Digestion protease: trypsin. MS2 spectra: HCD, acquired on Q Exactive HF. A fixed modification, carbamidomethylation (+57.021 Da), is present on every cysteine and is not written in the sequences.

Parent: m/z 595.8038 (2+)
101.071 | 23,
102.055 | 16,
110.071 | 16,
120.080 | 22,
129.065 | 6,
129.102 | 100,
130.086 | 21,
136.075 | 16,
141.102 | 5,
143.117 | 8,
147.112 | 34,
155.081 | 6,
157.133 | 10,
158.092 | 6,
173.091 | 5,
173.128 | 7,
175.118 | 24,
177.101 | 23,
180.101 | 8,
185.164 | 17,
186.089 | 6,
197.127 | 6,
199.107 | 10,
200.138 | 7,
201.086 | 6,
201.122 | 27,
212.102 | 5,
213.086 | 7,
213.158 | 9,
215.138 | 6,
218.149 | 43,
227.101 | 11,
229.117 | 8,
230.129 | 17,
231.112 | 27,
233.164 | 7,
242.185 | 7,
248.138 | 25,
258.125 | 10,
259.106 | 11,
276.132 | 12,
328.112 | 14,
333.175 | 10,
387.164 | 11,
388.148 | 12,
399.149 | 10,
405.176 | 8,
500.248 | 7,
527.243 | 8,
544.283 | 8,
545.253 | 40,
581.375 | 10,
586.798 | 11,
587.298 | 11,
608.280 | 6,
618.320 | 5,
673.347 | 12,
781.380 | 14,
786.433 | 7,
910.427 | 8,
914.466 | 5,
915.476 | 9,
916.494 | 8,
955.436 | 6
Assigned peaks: 147.11 y1, 218.15 y2, 333.18 y3, 545.25 y5, 673.35 y6, 786.43 y7, 915.48 y8, 276.13 b2, 405.18 b3, 129.10 y1-H2O, 130.09 y1-NH3, 200.14 y2-H2O, 201.12 y2-NH3, 527.24 y5-H2O, 258.13 b2-H2O, 259.11 b2-NH3, 387.16 b3-H2O, 388.15 b3-NH3, 500.25 b4-H2O, 101.07 a1, 248.14 a2, 586.80 parent-H2O++, 213.09 internal PD, 242.19 internal LK, 328.11 internal PDD, 399.15 internal PDDA, 102.06 imm E, 120.08 imm F, 587.30 parent-H2O++ iso1
Best hit: QFELKPDDAK
Match confidence: firm
Modified residues: none
Elemental formula: C53H83N13O18
Precursor error: -4.1 ppm
Intensity explained: 61%
Bond coverage: 7 of 9
Precursor neutral mass: 1189.593 Da
Residues whose order the peaks leave open: Q1-F2, P6-D7